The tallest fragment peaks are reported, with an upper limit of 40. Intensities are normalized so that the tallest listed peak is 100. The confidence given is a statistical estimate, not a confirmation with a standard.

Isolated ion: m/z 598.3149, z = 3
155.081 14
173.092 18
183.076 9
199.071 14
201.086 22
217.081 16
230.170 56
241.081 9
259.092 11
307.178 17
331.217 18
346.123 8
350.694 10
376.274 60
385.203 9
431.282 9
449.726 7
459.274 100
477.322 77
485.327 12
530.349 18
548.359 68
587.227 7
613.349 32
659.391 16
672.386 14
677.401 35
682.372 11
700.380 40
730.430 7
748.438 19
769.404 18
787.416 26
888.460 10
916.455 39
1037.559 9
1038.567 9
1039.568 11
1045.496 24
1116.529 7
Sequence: [TMT6plex]-TQPGSSEEAEATK[TMT6plex] (0.99)
PTMs: a TMT 6/10/11-plex tag on the N-terminus and a TMT 6/10/11-plex tag on K13
Mass error: -1.5 ppm
Explained intensity: 91%
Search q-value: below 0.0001
Protein match: Rho guanine nucleotide exchange factor 5 (ARHGEF5, Q12774)
Order not shown by the fragments: P3-G4
Fragment matches:
| m/z | ion |
|---|---|
| 459.274 | b2 |
| 477.322 | y2 |
| 548.359 | y3 |
| 376.274 | y1 |
| 230.170 | intact tag |
| 700.380 | b5 |
| 916.455 | b7 |
| 677.401 | y4 |
| 613.349 | b4 |
| 787.416 | b6 |
| 1045.496 | b8 |
| 201.086 | int(EA) |
| 748.438 | y5 |
| 530.349 | y3-H2O |
| 173.092 | int(AT) |
| 331.217 | b1 |
| 769.404 | b6-H2O |
| 659.391 | y4-H2O |
| 217.081 | int(SE) |
| 199.071 | int(SE-H2O) |
| 155.081 | int(PG) |
| 672.386 | a5 |
| 682.372 | b5-H2O |
| 259.092 | int(EE) |
| 888.460 | a7 |
| 183.076 | int(EA-H2O) |
| 431.282 | a2 |
| 241.081 | int(EE-H2O) |
| 346.123 | int(SEE) |
| 587.227 | int(PGSSEE) |
| 1116.529 | b9 |
| 730.430 | y5-H2O |

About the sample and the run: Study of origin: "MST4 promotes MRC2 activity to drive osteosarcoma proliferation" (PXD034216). The material is from Homo sapiens. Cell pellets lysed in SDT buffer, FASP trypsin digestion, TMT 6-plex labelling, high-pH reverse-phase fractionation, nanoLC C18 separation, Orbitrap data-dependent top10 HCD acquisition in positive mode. Sample conditions: strain: SaOS-2; material: osteosarcoma cells; tmt mix: MST4 overexpression and empty vector control, three replicates each. Protein cleavage by trypsin. The fragmentation method was HCD, and the measurements were made on Orbitrap Fusion.